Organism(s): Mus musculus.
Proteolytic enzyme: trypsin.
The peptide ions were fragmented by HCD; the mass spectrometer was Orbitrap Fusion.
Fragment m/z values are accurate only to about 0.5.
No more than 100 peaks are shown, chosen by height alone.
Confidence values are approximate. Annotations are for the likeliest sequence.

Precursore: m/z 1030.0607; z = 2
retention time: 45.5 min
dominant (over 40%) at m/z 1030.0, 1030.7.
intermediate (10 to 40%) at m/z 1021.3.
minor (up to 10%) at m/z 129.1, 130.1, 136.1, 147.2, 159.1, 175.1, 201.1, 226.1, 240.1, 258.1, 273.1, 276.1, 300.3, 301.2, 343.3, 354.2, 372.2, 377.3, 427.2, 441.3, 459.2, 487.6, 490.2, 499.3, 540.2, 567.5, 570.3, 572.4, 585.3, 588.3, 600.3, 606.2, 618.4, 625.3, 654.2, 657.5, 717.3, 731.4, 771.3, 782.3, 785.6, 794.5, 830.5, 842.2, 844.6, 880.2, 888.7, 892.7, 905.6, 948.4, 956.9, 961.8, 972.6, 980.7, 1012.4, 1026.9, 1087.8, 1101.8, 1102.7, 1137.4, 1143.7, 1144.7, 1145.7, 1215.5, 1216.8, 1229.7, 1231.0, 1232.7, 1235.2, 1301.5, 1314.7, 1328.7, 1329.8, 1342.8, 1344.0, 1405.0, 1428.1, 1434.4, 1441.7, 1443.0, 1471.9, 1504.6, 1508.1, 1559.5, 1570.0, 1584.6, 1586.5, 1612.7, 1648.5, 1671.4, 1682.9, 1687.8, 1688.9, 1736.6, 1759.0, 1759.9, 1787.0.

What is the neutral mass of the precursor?
2058.107 Da, which is the difference m/z − 1.00728 multiplied by 2.

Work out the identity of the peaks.
129.1: y1-H2O, 136.1: imm Y, 147.2: y1, 258.1: y2-H2O, 273.1: a2, 276.1: y2, 301.2: b2, 354.2: b3-H2O, 372.2: b3, 377.3: y3, 441.3: b4-H2O, 459.2: b4, 490.2: y4, 570.3: b5-H2O, 588.3: b5, 618.4: y5, 717.3: b6, 731.4: y6, 785.6: b13^2, 830.5: b7, 842.2: b14^2, 844.6: y7, 880.2: y15^2, 892.7: b15^2, 961.8: y16^2, 972.6: y8, 1021.3: p-H2O^2, 1101.8: y9, 1102.7: y9+i, 1229.7: y10, 1328.7: b11, 1329.8: b11+i, 1342.8: y11, 1344.0: y11+i, 1441.7: b12, 1471.9: y12, 1570.0: b13, 1682.9: b14, 1759.0: y15, 1759.9: y15+i

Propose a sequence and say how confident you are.
* HYASEEIKEKLLQLTEK - very strong

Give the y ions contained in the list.
y1, y2, y3, y4, y5, y6, y7, y8, y9, y10, y11, y12, y15 and y16.

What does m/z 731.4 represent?
m/z 731.4 is labelled y6, which refers to the last 6 residues (LQLTEK), charge 1+.

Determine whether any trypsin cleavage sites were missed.
Total missed: 2 (after K8 and K10).

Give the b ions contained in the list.
b2, b3, b4, b5, b6, b7, b11, b12, b13, b14 and b15.